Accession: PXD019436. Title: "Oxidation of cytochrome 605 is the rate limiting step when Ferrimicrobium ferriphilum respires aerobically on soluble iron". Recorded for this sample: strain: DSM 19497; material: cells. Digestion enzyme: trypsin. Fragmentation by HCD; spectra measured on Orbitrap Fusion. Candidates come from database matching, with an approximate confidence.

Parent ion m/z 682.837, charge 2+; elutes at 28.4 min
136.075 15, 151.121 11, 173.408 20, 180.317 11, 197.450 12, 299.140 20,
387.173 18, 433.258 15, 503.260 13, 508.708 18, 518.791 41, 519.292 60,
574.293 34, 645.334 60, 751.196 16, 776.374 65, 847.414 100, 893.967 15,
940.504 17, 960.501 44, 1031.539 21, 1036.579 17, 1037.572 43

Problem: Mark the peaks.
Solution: y4 (503.260), y5 +A (574.293), y6 +A (645.334), y7 +M (776.374), y8 +A (847.414), y9 +L (960.501), y10 +A (1031.539), b4-H2O (387.173)

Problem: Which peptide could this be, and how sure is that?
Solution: MTTALAMAAAQER (firm)